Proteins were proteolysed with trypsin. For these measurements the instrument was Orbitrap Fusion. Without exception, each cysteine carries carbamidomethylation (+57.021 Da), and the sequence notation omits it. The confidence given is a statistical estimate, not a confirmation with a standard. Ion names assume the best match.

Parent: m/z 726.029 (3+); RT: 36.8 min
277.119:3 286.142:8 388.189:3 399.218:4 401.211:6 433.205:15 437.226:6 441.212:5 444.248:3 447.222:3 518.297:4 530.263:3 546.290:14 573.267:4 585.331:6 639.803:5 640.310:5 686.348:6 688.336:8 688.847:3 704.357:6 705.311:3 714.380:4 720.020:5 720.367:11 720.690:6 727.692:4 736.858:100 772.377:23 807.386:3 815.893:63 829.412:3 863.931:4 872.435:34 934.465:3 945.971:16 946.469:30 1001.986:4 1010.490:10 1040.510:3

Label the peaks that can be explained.
- 401.211: y_3 +PER
- 585.331: y_5 +AI
- 714.380: y_6 +E
- 1040.510: y_8 +YY
- 639.803: y_10^2 +HT
- 688.336: y_11^2 +P
- 736.858: y_12^2 +P
- 772.377: y_13^2 +A
- 815.893: y_14^2 +S
- 872.435: y_15^2 +L
- 945.971: y_16^2 +F
- 1010.490: y_17^2 +E
- 286.142: b_3 +GVE
- 433.205: b_4 +F
- 546.290: b_5 +L
- 704.357: b_7 +SA
- 807.386: y_14-NH3^2
- 863.931: y_15-NH3^2
- 1001.986: y_17-NH3^2
- 686.348: b_7-H2O
- 518.297: a_5
- 720.020: precursor-H2O^3
- 277.119: EF internal
- 640.310: y_10^2 iso1
- 946.469: y_16^2 iso1

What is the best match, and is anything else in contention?
GVEFLSAPPHTYYEAIPER
Match confidence: almost certain

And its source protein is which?
4-hydroxyphenylpyruvate dioxygenase (NU08_1716, A0A444W166, Flavobacterium anhuiense), residues 289 to 307; the same sequence is also encoded elsewhere (other genes: 1).

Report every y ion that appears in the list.
y3, y5, y6, y8, y10, y11, y12, y13, y14, y15, y16 and y17.

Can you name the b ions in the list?
b3, b4, b5 and b7.

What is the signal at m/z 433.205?
The ion observed at m/z 433.205 is b_4. It represents the first 4 residues (GVEF), charge 1+.